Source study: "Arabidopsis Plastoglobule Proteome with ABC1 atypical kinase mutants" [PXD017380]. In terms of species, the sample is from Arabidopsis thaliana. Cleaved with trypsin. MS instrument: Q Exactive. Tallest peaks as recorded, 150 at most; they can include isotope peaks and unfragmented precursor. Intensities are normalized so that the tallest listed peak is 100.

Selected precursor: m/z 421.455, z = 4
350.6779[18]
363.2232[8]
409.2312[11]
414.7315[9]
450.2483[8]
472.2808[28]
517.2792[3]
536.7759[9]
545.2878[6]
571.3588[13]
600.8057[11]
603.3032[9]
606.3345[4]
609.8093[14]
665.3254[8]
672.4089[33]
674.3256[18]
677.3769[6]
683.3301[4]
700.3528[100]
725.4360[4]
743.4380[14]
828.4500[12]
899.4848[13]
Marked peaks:
* 603.3032 = y5
* 700.3528 = y6 +P
* 350.6779 = y6++
* 828.4500 = y7 +K
* 414.7315 = y7++
* 899.4848 = y8 +A
* 450.2483 = y8++
* 545.2878 = y9++ +W(kyn)
* 609.8093 = y10++ +E
* 674.3256 = y11++ +E
* 683.3301 = y6-NH3
* 536.7759 = y9-NH3++
* 600.8057 = y10-H2O++
* 665.3254 = y11-H2O++
Best hit: TSFEEW(kyn)AKPGHFSR
Confidence in the match: high, 90%
Modified residues: oxidation to kynurenine on W6
Theoretical neutral mass: 1681.7849 Da
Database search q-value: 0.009
Source protein: Photosystem I P700 chlorophyll a apoprotein A1 (psaA, P56766)
Location: 21-34
Protein's organism: Arabidopsis thaliana
Observed mass: 1681.791 Da
Residues whose order the peaks leave open: T1-F3, G10-R14